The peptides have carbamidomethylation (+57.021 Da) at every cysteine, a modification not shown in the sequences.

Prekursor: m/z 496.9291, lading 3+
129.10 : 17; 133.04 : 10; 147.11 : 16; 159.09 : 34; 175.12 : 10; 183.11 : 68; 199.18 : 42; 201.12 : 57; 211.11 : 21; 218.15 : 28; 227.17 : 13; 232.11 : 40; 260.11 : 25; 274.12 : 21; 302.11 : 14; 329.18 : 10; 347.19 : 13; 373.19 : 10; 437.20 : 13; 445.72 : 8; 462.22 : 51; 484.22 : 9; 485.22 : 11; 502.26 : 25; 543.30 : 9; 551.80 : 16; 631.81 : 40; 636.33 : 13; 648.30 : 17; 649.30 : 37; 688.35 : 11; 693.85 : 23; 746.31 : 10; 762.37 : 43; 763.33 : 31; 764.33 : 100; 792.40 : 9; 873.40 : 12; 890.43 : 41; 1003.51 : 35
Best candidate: LLCVIQGQNCKR - almost certain, 99%
Bonds covered: 7 of 11
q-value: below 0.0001
Species: Toxoplasma gondii
Peaks accounted for: [(762.37, "y(6)"), (199.18, "a(2)"), (890.43, "y(7)"), (631.81, "y(10)(2+)"), (1003.51, "y(8)"), (502.26, "y(8)(2+)"), (551.80, "y(9)(2+)"), (227.17, "b(2)"), (437.20, "y(7)-NH3(2+)"), (873.40, "y(7)-NH3"), (688.35, "y(11)(2+)"), (175.12, "y(1)"), (133.04, "imm. C(cam)"), (373.19, "LCV internal"), (445.72, "y(7)(2+)")]

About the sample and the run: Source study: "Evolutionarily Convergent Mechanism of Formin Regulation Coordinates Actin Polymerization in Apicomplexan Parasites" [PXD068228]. Sampled organism(s): Toxoplasma gondii ME49. Experimental condition: strain: ME49; extract: in-gel tryptic digest. Proteins were digested with trypsin. Tandem mass spectra were obtained on Orbitrap Eclipse.